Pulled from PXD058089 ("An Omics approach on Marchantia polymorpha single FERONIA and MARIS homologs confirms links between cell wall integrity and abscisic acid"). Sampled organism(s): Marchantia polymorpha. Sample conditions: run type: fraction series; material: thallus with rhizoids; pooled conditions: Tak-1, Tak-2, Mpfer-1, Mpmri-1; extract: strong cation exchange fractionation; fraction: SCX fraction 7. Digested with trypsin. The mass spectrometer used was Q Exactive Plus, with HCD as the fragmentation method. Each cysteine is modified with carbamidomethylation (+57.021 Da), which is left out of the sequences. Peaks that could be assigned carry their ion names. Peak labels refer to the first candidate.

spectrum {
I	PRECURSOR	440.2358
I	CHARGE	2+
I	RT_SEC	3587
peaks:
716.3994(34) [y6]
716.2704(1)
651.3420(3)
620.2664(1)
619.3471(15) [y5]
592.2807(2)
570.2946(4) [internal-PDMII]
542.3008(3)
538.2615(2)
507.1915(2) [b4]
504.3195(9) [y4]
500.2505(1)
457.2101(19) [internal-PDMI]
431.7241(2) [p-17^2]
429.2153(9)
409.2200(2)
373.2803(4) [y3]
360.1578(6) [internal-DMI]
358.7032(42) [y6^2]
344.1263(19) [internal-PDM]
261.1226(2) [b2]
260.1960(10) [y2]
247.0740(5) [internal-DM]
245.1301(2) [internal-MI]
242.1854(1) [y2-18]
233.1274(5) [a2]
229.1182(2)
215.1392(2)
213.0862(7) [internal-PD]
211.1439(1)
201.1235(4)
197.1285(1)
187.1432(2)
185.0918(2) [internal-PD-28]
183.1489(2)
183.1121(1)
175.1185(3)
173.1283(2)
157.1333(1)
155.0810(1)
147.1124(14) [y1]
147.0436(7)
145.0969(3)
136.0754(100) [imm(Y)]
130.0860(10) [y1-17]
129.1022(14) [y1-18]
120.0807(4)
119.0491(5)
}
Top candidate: YPDMIIK
Certainty: 0.99
Mods: none | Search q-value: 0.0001 | Precursor neutral mass: 878.457 Da | Stretches of unproven order: none